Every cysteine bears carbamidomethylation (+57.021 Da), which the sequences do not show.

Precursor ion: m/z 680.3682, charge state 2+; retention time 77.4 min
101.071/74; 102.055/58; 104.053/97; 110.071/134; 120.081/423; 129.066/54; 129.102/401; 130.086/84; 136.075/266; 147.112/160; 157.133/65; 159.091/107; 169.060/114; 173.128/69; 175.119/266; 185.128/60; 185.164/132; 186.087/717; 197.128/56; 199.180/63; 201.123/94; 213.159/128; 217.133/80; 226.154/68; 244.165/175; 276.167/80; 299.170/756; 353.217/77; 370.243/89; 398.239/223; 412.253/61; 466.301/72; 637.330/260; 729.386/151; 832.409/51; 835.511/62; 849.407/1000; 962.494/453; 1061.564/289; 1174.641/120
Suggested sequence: GQLVIPDSFIDR (almost certain)
PTMs: none; Backbone bonds with an ion: 6 of 11; Protein match: S-methyl-5'-thioadenosine phosphorylase (100114672, A0A7M7IPE6); Protein positions: 106-117; Neutral mass: 1358.722 Da; Residues the ladder does not order: G1-Q2, P6-D7, S8-D11
Identified fragments:
m/z 101.071: Q immonium
m/z 120.081: F immonium
m/z 169.060: b2-NH3
m/z 175.119: y1
m/z 185.164: int(LV-CO)
m/z 186.087: b2
m/z 213.159: int(LV)
m/z 299.170: b3
m/z 370.243: a4
m/z 398.239: b4
m/z 637.330: y5
m/z 849.407: y7
m/z 962.494: y8
m/z 1061.564: y9
m/z 1174.641: y10

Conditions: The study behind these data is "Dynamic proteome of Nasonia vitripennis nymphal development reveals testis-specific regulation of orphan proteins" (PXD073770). The origin of the sample is Nasonia vitripennis. The digesting enzyme was trypsin. The mass spectrometer was Q Exactive HF.